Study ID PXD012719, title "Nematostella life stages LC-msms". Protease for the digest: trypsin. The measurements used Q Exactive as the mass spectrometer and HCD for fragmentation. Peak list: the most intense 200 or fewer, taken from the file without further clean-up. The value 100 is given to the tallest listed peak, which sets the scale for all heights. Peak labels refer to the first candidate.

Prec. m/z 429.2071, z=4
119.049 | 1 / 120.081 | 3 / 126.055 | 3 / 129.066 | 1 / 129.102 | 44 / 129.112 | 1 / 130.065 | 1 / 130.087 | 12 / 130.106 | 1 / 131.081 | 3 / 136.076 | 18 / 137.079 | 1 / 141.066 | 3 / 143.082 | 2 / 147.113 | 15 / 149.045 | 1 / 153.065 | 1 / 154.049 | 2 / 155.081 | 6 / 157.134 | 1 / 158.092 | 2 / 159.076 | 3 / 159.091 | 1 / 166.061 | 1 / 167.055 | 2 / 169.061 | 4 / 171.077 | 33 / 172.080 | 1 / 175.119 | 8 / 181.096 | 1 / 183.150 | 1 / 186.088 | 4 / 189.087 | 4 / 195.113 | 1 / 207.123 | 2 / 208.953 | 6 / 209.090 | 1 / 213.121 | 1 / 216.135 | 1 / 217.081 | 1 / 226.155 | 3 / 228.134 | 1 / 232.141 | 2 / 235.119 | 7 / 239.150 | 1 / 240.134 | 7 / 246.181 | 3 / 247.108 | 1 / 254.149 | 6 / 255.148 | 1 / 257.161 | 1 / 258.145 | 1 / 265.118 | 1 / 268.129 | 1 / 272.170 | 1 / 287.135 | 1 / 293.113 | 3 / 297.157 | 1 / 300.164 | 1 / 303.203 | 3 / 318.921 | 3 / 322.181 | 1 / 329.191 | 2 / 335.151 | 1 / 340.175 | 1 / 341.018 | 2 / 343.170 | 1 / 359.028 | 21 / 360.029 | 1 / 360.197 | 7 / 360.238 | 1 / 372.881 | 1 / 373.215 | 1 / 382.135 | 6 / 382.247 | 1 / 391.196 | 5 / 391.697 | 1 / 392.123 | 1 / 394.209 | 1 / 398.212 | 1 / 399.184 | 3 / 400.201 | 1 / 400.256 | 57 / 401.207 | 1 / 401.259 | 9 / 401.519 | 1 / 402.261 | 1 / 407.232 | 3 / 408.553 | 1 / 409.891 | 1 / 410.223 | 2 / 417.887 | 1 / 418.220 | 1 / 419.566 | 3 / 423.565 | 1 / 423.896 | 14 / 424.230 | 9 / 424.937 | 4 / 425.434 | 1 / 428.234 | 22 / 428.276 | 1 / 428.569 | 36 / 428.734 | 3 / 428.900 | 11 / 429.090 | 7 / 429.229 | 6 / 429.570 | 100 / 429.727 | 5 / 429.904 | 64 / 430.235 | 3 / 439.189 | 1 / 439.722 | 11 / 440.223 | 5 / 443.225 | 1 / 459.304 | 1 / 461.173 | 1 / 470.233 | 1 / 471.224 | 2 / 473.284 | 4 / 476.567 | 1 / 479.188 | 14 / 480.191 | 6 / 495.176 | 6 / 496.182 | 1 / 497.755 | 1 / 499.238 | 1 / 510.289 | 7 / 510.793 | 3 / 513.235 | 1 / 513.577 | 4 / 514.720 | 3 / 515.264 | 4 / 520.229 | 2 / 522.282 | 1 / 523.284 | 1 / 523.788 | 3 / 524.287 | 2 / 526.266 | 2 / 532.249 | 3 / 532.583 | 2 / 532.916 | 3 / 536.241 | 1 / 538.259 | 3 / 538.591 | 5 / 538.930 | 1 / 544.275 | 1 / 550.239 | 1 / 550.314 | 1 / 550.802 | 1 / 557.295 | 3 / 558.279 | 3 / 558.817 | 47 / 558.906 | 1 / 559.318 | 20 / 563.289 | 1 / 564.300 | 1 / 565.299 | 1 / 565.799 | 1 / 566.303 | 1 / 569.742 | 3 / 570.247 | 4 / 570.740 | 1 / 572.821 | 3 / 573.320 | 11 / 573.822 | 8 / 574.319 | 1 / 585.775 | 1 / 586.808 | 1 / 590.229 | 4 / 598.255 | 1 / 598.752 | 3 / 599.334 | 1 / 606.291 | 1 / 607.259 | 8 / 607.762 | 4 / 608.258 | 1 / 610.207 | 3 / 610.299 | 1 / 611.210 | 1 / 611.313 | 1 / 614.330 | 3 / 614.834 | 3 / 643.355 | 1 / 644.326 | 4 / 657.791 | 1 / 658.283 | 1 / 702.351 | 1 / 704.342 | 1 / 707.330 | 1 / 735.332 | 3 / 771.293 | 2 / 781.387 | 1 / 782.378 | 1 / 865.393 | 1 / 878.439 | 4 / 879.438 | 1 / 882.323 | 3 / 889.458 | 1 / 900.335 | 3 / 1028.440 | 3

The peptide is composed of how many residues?
Peptide length = 15 residues.

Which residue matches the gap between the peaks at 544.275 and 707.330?
Here the gap is 163.055, a match for tyrosine (Y) with its residue mass of 163.063.

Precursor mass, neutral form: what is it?
Mass (neutral) 1712.799 Da, computed as (m/z − 1.00728) × 4.

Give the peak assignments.
129.10 → y1-18
130.09 → y1-17
131.08 → a2
136.08 → immonium Y
137.08 → immonium Y 13C
141.07 → b2-18
147.11 → y1
159.08 → b2
246.18 → y2
254.15 → int PGV
258.15 → y5(2+)
287.14 → b3
303.20 → y3
382.14 → int HED
382.25 → y4-18
391.20 → y7(2+)
391.70 → y7(2+) 13C
400.26 → y4
401.26 → y4 13C
402.26 → y4 13C2
439.72 → y8(2+)
440.22 → y8(2+) 13C
443.23 → int GQKE
476.57 → y12(3+)
479.19 → int PHED
480.19 → int PHED 13C
526.27 → b5-18
538.26 → y14(3+)
538.59 → y14(3+) 13C
538.93 → y14(3+) 13C2
544.28 → b5
585.78 → y10(2+)
644.33 → y6
657.79 → b11(2+)
707.33 → b6
781.39 → y7
878.44 → y8
879.44 → y8 13C

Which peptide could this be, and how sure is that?
TGQKEYEPHEDPGVK
Confidence: firm

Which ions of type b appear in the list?
b2, b3, b5, b6 and b11.

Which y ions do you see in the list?
y1, y2, y3, y4, y5, y6, y7, y8, y10, y12 and y14.

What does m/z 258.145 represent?
The ion y5(2+) gives the peak at m/z 258.145; it corresponds to the last 5 residues (DPGVK), charge 2+.